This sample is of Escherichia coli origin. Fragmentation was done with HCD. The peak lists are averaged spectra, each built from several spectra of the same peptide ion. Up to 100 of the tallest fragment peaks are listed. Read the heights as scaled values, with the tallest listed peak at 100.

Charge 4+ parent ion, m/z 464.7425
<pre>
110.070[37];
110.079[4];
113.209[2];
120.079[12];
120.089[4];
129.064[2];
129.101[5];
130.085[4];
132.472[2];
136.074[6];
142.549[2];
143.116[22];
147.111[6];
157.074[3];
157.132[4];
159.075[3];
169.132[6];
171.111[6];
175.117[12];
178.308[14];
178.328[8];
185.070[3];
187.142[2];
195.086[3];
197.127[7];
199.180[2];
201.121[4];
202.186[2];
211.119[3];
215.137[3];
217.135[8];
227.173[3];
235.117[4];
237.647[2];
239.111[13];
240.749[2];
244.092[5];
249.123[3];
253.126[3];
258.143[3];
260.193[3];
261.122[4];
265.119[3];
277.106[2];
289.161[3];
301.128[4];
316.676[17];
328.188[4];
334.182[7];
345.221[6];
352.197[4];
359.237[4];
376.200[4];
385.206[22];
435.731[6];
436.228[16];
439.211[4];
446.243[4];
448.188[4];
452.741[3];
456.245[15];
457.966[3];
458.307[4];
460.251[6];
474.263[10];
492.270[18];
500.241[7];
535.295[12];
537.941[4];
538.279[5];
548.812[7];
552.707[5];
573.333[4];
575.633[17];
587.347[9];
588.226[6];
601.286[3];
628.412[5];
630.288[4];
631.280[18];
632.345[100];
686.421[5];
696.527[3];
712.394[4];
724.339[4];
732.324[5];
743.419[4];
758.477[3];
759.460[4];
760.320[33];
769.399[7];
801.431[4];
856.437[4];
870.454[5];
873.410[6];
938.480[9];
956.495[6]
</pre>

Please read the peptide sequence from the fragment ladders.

The precursor at m/z 464.7425, charge 4+, has a neutral mass of 1854.941 Da.

y series, reading in from the C-terminus, initial value water plus a proton (19.018):
y1 175.117: +156.099 = R
y2 289.161: +114.044 = N
y3 436.228: +147.067 = F
y4 535.295: +99.067 = V
y5 632.345: +97.050 = P
y6 769.399: +137.054 = H
y7 870.454: +101.055 = T
Remaining mass between the last y ion and MH+: 985.49 = a stretch of undetermined residues

b-ion ladder, read starting at the N-terminus, from a single proton (1.007):
b ion 631.280: +630.273 = a stretch of undetermined residues
b ion 760.320: +129.040 = E
b ion 873.410: +113.090 = L/I

Given the precursor mass, the b ion at 873.410 and the y ion at 870.454 break bonds that are 113.09 apart: L/I

These steps get as far as <gap 630.273>ELLTHPVFNR, leaving the gaps open. L stands for leucine or isoleucine, which have the same mass.

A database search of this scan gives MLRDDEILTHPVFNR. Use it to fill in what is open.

- MLRDD: calculated 630.280, observed 630.273
The peptide's calculated mass is 1854.941 Da.

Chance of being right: 99%
Peaks accounted for: immonium H at 110.070; immonium F at 120.079; internal-PV-CO at 169.132; y_1 at 175.117; internal-LT-CO at 187.142; internal-PV at 197.127; internal-IL-CO at 199.180; b_3^2 at 201.121; internal-TH-CO at 211.119; internal-LT at 215.137; a_2 at 217.135; internal-IL at 227.173; internal-HP at 235.117; internal-TH at 239.111; y_2 at 289.161; y_5^2 at 316.676; internal-HPV at 334.182; internal-LTH at 352.197; y_6^2 at 385.206; y_7^2 at 435.731; y_3 at 436.228; y_8^2 at 492.270; internal-LRDD at 500.241; y_4 at 535.295; y_13^3 at 537.941; y_13^3 isotope at 538.279; y_9^2 at 548.812; y_14^3 at 575.633; b_5 at 631.280; y_5 at 632.345; a_6 at 732.324; b_6 at 760.320; y_6 at 769.399; y_7 at 870.454; b_7 at 873.410